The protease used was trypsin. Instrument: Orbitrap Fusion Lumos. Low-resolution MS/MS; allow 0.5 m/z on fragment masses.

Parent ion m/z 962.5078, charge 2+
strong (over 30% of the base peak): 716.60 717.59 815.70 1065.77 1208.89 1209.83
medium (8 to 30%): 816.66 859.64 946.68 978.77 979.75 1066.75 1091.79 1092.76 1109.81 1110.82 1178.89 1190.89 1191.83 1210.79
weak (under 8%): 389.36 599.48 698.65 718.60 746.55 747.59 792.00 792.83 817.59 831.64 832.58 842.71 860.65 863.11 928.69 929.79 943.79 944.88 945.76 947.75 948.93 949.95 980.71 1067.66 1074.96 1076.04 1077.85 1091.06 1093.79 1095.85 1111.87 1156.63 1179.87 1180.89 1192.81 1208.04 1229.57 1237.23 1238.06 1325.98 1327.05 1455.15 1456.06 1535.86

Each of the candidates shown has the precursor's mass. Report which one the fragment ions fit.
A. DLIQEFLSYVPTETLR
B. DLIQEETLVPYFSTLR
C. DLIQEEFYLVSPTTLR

A.

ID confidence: high
Fragment ions: y6 (716.60); y7 (815.70); y8 (978.77); y9 (1065.77); y10 (1178.89); y11 (1325.98); b5 (599.48); b6 (746.55); b7 (859.64); b8 (946.68); b9 (1109.81); b10 (1208.89); b13 (1535.86); b7-NH3 (842.71); b8-H2O (928.69); b9-H2O (1091.79); b10-H2O (1190.89); a7 (831.64); y6 isotope (717.59); b6 isotope (747.59); y7 isotope (816.66); b7 isotope (860.65); b8 isotope (947.75); y8 isotope (979.75); y9 isotope (1066.75); b9 isotope (1110.82); y10 isotope (1179.87); b10 isotope (1209.83); y11 isotope (1327.05)